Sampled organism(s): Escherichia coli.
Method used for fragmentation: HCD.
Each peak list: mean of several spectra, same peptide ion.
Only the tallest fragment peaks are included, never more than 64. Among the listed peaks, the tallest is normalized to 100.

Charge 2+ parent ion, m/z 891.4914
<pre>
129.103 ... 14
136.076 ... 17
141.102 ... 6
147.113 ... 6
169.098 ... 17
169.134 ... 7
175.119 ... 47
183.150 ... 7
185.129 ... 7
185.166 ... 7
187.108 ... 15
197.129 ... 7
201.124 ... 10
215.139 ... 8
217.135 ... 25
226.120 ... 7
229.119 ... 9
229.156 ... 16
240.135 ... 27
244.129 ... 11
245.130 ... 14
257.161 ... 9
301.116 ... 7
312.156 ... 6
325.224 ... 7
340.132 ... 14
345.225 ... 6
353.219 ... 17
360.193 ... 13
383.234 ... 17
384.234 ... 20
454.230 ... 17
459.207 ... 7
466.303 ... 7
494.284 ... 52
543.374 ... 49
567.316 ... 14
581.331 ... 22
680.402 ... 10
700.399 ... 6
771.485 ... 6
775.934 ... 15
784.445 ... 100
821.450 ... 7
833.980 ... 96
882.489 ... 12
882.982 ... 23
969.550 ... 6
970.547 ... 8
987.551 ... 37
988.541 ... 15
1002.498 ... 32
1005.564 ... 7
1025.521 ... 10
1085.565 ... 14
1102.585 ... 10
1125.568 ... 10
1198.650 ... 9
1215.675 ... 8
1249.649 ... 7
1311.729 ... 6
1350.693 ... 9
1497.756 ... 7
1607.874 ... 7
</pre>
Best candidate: DVPAALIDSEIDVLRR (99%)
Calculated monoisotopic mass: 1780.9683 Da | Protein match: Trigger factor (tig, P0A850) | Protein's organism: Escherichia coli
Matched peaks:
<pre>
129.103 ... 14 <n/a>
136.076 ... 17 <n/a>
141.102 ... 6 <internal PA-CO>
147.113 ... 6 <n/a>
169.098 ... 17 <internal PA>
169.134 ... 7 <internal VP-CO>
175.119 ... 47 <y1>
183.150 ... 7 <n/a>
185.129 ... 7 <internal AL>
185.166 ... 7 <n/a>
187.108 ... 15 <a2>
197.129 ... 7 <internal VP>
201.124 ... 10 <internal ID-CO>
215.139 ... 8 <n/a>
217.135 ... 25 <n/a>
226.120 ... 7 <n/a>
229.119 ... 9 <internal ID>
229.156 ... 16 <n/a>
240.135 ... 27 <internal PAA>
244.129 ... 11 <n/a>
245.130 ... 14 <n/a>
257.161 ... 9 <n/a>
301.116 ... 7 <n/a>
312.156 ... 6 <b3>
325.224 ... 7 <n/a>
340.132 ... 14 <n/a>
345.225 ... 6 <n/a>
353.219 ... 17 <internal PAAL>
360.193 ... 13 <n/a>
383.234 ... 17 <n/a>
384.234 ... 20 <n/a>
454.230 ... 17 <b5>
459.207 ... 7 <n/a>
466.303 ... 7 <internal PAALI>
494.284 ... 52 <y8^2>
543.374 ... 49 <y4>
567.316 ... 14 <b6>
581.331 ... 22 <internal PAALID>
680.402 ... 10 <b7>
700.399 ... 6 <y12^2>
771.485 ... 6 <y6>
775.934 ... 15 <y14-NH3^2>
784.445 ... 100 <y14^2>
821.450 ... 7 <n/a>
833.980 ... 96 <y15^2>
882.489 ... 12 <n/a>
882.982 ... 23 <prec-NH3^2>
969.550 ... 6 <y8-H2O>
970.547 ... 8 <n/a>
987.551 ... 37 <n/a>
988.541 ... 15 <n/a>
1002.498 ... 32 <n/a>
1005.564 ... 7 <n/a>
1025.521 ... 10 <n/a>
1085.565 ... 14 <y9-NH3>
1102.585 ... 10 <y9>
1125.568 ... 10 <n/a>
1198.650 ... 9 <y10-NH3>
1215.675 ... 8 <y10>
1249.649 ... 7 <n/a>
1311.729 ... 6 <y11-NH3>
1350.693 ... 9 <n/a>
1497.756 ... 7 <n/a>
1607.874 ... 7 <b15>
</pre>